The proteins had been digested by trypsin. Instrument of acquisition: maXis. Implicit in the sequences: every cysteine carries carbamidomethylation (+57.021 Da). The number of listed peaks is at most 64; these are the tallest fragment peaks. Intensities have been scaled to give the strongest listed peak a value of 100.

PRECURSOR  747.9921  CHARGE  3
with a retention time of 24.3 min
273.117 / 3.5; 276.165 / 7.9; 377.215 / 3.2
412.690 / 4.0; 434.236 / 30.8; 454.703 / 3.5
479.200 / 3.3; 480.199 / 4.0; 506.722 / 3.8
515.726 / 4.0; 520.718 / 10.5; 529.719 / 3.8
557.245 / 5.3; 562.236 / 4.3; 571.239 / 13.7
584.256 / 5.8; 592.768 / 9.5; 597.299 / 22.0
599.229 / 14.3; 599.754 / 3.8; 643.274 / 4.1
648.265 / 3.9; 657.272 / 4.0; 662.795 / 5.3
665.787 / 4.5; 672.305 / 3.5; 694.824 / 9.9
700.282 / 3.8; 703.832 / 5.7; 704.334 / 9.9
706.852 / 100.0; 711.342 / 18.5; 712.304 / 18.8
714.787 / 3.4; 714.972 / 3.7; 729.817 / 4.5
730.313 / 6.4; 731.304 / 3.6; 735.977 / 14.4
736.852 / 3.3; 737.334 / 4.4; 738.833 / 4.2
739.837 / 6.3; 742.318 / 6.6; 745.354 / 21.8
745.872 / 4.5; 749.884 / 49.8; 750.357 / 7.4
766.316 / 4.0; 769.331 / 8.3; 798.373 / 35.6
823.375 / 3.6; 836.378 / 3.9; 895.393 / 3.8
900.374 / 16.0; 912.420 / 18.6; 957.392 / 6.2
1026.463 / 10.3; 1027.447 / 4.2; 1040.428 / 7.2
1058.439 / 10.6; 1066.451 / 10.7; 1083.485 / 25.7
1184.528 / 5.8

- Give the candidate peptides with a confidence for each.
  ANM(ox)HELGMGTTGNNSNYGTTR, probability 99%

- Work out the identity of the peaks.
  y2 at 276.165; y3 at 377.215; y4 at 434.236; b9(2+) at 479.200; b10-H2O(2+) at 520.718; b10(2+) at 529.719; b11-H2O(2+) at 571.239; y11-NH3(2+) at 584.256; y11(2+) at 592.768; y5 at 597.299; b5 at 599.229; b12-H2O(2+) at 599.754; b13-NH3(2+) at 657.272; y13-H2O(2+) at 662.795; b13(2+) at 665.787; y6 at 711.342; b6 at 712.304; precursor-NH3(3+) at 742.318; b15(2+) at 766.316; b7 at 769.331; y7 at 798.373; y8-NH3 at 895.393; b8 at 900.374; y8 at 912.420; b9 at 957.392; y9 at 1026.463; b10-H2O at 1040.428; b10 at 1058.439; y10-NH3 at 1066.451; y10 at 1083.485; y11 at 1184.528

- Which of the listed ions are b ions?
  b5, b6, b7, b8, b9, b10, b13 and b15.

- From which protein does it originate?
  Fatty acid amide hydrolase (FAAH, Q7XJJ7), residues 249 to 269; the same sequence is also encoded elsewhere (other genes: 4).